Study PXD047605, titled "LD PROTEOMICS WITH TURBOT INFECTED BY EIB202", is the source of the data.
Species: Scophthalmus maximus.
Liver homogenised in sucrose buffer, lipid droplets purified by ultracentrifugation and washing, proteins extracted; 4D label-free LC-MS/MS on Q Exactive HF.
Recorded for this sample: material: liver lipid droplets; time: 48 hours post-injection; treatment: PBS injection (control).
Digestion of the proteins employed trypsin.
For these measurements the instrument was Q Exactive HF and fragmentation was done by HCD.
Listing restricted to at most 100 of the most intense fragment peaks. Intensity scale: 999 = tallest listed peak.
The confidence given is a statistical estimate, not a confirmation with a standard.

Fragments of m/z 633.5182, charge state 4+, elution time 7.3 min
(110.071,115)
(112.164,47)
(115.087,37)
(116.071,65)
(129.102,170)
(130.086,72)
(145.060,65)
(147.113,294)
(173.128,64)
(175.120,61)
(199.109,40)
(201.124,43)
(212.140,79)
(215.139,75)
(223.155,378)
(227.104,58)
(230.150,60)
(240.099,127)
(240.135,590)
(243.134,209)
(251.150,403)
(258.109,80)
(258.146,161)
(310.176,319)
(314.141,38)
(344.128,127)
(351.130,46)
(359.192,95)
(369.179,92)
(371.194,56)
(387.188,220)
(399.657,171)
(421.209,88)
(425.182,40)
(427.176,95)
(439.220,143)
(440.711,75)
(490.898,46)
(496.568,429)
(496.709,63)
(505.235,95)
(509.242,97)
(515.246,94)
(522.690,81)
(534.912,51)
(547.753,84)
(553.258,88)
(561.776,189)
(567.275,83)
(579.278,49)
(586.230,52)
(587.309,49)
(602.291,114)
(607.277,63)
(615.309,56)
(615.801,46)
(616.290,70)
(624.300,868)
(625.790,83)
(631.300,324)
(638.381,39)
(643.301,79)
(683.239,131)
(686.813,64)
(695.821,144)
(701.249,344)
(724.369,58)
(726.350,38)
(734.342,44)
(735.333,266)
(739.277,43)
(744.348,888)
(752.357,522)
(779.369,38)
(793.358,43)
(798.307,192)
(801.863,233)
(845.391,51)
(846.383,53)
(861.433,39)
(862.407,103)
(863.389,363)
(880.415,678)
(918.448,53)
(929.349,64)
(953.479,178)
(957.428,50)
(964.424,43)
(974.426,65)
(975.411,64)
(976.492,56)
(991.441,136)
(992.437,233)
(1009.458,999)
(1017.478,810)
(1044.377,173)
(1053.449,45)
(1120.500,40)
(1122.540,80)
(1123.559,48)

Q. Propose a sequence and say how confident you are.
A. FDHGEDPMDPESQQGHHQHFR
ID confidence: 0.99

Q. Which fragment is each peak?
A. 110.071 [H immonium] | 175.120 [y1] | 344.128 [int. DPM] | 351.130 [b6++] | 399.657 [b7++] | 421.209 [y10+++] | 496.568 [y12+++] | 515.246 [y8-NH3++] | 522.690 [b9++] | 534.912 [y13+++] | 579.278 [y9-NH3++] | 586.230 [b5] | 587.309 [y4] | 631.300 [y10++] | 683.239 [b6-H2O] | 686.813 [y11-H2O++] | 695.821 [y11++] | 701.249 [b6] | 724.369 [y5] | 735.333 [y12-H2O++] | 744.348 [y12++] | 793.358 [y13-NH3++] | 798.307 [b7] | 801.863 [y13++] | 861.433 [y6] | 918.448 [y7] | 929.349 [b8] | 964.424 [y16-H2O++] | 1044.377 [b9]
Probable second peptide in the scan: GSIEQQGQEYK, 2+, precursor 633.80. Ions: 145.060 [b2] | 147.113 [y1] | 258.146 [b3] | 310.176 [y2] | 387.188 [b4] | 439.220 [y3] | 567.275 [y4] | 624.300 [y5] | 752.357 [y6] | 880.415 [y7] | 957.428 [b9] | 1009.458 [y8] | 1120.500 [b10] | 1122.540 [y9]